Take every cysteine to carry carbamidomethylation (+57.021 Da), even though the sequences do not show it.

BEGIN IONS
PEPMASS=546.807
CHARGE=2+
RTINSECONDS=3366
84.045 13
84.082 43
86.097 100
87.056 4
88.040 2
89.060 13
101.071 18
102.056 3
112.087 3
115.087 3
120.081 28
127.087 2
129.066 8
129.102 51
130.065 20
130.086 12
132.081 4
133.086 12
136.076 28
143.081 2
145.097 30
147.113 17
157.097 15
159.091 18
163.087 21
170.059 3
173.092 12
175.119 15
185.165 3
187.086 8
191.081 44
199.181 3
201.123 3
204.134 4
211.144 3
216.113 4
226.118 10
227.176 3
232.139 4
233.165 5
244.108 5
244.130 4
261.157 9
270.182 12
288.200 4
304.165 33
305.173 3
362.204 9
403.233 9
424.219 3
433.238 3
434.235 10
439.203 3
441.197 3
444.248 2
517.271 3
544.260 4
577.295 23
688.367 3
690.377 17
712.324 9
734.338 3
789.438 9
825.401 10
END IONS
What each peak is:
147.113 y1
204.134 y2
362.204 y4
433.238 y5
577.295 y7
690.377 y8
789.438 y9
191.081 b1
304.165 b2
403.233 b3
129.102 y1-H2O
130.086 y1-NH3
163.087 a1
101.071 int(AG-CO)
129.066 int(AG)
270.182 int(VIG)
84.082 imm. K-NH3
86.097 imm. L/I
120.081 imm. F
Likeliest peptide: [Carbamyl]-FLVIGSAGTGK
Probability correct: 0.98
Mods: carbamylation on the N-terminus
Matched intensity: 59%
Source protein: Ras-related protein Rab-4B (RAB4B, P61018)
Residues: 11-21

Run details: Organism(s): Homo sapiens. Experimental condition: material: lung tissue; clinical group: lung squamous cell carcinoma tumor; method: label-free LC-MS/MS, Q Exactive, basic reversed-phase fractionation; fraction: bRPLC fraction 07. Proteins were subjected to digestion with trypsin. These are HCD spectra.